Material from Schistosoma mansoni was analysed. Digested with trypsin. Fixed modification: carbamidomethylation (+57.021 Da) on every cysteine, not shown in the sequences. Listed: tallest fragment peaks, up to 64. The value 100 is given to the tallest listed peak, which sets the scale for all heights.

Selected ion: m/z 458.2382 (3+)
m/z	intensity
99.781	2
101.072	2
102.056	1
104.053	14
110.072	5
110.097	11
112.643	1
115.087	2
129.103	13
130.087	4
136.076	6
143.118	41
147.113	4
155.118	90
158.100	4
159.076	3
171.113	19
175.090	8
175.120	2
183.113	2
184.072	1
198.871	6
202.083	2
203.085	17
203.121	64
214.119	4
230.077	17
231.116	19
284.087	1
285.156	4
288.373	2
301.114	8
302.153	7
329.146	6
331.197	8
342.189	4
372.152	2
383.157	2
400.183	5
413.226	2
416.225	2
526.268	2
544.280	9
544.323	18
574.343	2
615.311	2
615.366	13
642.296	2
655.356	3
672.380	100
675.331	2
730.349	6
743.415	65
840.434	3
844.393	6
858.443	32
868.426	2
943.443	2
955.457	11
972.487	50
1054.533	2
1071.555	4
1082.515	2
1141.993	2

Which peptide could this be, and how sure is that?
VMAVNDAGAGRPSK - almost certain

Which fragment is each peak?
147.113 = y(1) +K, 331.197 = y(3) +PS, 544.323 = y(5) +GR, 672.380 = y(7) +GA, 743.415 = y(8) +A, 858.443 = y(9) +D, 972.487 = y(10) +N, 1071.555 = y(11) +V, 231.116 = b(2) +VM, 302.153 = b(3) +A, 129.103 = y(1)-H2O, 130.087 = y(1)-NH3, 655.356 = y(7)-NH3, 840.434 = y(9)-H2O, 955.457 = y(10)-NH3, 1054.533 = y(11)-NH3, 203.121 = a(2), 143.118 = int AV-CO, 171.113 = int AV, 175.090 = int MA-CO, 202.083 = int ND-CO, 203.085 = int MA, 214.119 = int VN, 230.077 = int ND, 285.156 = int AVN, 301.114 = int NDA, 329.146 = int VND, 342.189 = int GAGR, 400.183 = int AVND, 104.053 = immonium M